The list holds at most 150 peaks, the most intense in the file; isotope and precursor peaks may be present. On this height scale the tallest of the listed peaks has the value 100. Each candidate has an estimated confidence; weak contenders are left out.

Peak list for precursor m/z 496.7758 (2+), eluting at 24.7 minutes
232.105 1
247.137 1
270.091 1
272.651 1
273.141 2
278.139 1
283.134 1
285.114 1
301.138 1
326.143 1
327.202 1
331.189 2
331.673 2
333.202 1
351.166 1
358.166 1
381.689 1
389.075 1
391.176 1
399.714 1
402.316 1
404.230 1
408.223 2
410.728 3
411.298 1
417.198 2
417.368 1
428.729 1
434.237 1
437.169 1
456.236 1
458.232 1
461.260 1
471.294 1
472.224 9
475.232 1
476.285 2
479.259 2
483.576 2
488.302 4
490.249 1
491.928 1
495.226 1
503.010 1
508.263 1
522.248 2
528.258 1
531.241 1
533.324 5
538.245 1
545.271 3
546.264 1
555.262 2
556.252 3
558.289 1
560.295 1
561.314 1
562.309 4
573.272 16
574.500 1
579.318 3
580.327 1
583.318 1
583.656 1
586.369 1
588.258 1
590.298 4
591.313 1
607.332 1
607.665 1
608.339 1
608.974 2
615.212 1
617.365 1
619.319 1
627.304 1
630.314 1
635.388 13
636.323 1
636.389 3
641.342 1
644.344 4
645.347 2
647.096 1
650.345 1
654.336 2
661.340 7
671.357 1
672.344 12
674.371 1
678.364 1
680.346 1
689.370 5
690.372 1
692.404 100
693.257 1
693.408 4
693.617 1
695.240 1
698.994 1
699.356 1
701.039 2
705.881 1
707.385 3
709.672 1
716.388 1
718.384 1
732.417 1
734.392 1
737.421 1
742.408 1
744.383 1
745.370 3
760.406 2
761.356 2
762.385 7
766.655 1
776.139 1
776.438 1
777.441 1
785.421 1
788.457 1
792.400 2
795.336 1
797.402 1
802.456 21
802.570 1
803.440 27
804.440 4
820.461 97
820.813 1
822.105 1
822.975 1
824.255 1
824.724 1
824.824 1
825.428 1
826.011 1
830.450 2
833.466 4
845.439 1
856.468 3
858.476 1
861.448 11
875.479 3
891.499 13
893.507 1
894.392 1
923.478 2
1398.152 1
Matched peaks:
- y4, 488.302
- y5 +F, 635.388
- y6 +G, 692.404
- y7 +Q, 820.461
- y7^2, 410.728
- y8 +A, 891.499
- b4, 358.166
- b6 +FR, 661.340
- b7 +T, 762.385
- b7^2, 381.689
- b8 +V, 861.448
- y4-NH3, 471.294
- y5-H2O, 617.365
- y7-H2O, 802.456
- y7-NH3, 803.440
- b3-H2O, 283.134
- b7-H2O, 744.383
- b7-NH3, 745.370
- a7, 734.392
- a8, 833.466
- y5 13C, 636.389
- y6 13C, 693.408
- y7-NH3 13C, 804.440
Potential peptides:
#1 TAQGFRTVL, probability 99%
Modified residues: none | Molecular formula: C44H73N13O13 | Error: -8.1 ppm | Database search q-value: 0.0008 | Protein: 2'-5'-oligoadenylate synthase 1 (OAS1, P00973) | Observed mass: 991.537 Da | Order not fixed by the main ion series: none

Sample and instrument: Source species: Homo sapiens. Recorded for this sample: material: pleural effusion cells; clinical group: epithelioid malignant pleural mesothelioma; extract: HLA class I peptides (W6/32 immunoprecipitation). The spectra come from peptides that were not subjected to protease digestion. The experiment used Bruker Daltonics timsTOF series as its mass spectrometer.